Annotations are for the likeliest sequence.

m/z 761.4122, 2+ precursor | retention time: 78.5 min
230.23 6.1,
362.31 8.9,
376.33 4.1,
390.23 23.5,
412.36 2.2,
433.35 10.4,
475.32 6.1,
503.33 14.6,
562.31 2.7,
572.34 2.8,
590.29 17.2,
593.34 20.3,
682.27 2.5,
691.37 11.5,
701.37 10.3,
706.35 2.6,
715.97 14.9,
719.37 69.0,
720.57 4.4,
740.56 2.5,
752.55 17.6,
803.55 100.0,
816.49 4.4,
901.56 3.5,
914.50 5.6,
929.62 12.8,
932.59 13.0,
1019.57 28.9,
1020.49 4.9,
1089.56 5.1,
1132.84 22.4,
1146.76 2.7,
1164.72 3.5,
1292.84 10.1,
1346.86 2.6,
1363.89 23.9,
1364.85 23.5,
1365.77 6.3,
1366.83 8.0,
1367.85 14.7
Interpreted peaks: y1 = 376.33; y2 = 433.35; y3 = 593.34; y4 = 706.35; y5 = 803.55; y6 = 932.59; y7 = 1019.57; y8 = 1132.84; b1 = 390.23; b2 = 503.33; b3 = 590.29; b4 = 719.37; b5 = 816.49; b6 = 929.62; b7 = 1089.56; b8 = 1146.76; y6-H2O = 914.50; b3-H2O = 572.34; b4-H2O = 701.37; a1 = 362.31; a2 = 475.32; a3 = 562.31; a4 = 691.37; a6 = 901.56; p-H2O++ = 752.55; y7 M+1 = 1020.49
Candidates, best first: {"(tmt)-C(cam)LSEPIC(cam)GK(tmt)": "near certain"}
PTMs: a TMT 6/10/11-plex tag on the N-terminus, carbamidomethylation on C1, carbamidomethylation on C7 and a TMT 6/10/11-plex tag on K9
Formula: C59[13C]8H114N14[15N]2O19S2
Share of listed intensity explained: 77%
Cleavages seen: 8 of 8
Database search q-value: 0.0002
Observed mass: 1520.810 Da
Order taken from the database: none

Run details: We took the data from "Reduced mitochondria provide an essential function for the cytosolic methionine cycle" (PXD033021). This sample is of Paratrimastix pyriformis origin. Recorded for this sample: material: cells; tmt channels: differential centrifugation subcellular fractions (LOPIT). The digesting enzyme was trypsin. Instrument and fragmentation method: Orbitrap Fusion, CID. Expect fragment mass errors of up to 0.5 m/z.